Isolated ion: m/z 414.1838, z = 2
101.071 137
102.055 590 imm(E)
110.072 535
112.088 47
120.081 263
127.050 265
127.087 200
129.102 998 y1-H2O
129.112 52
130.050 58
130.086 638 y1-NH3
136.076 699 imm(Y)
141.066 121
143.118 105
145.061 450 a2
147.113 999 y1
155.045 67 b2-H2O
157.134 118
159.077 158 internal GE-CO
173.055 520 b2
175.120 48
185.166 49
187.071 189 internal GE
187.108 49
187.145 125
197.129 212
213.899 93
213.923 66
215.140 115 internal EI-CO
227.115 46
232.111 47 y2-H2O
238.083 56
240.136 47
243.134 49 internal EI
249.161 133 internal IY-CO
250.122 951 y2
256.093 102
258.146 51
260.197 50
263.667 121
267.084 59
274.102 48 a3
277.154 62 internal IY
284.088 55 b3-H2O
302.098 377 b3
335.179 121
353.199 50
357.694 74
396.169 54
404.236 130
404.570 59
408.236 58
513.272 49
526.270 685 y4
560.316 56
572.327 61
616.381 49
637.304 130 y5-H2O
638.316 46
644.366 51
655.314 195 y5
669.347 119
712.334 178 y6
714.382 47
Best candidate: DGEIYCK
Confidence: 0.95
Mods: none; Formula: C35H54N8O13S; Share of listed intensity explained: 67%; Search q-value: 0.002; Measured neutral mass: 826.353 Da

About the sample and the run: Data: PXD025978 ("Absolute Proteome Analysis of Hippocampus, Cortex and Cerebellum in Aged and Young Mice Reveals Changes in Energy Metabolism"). The sample derives from Mus musculus. Experimental condition: strain: C57BL/10J; extract: SDS lysate, MED FASP LysC and trypsin digest. The sample was digested using trypsin. The mass spectrometer used was Q Exactive HF, with HCD as the fragmentation method.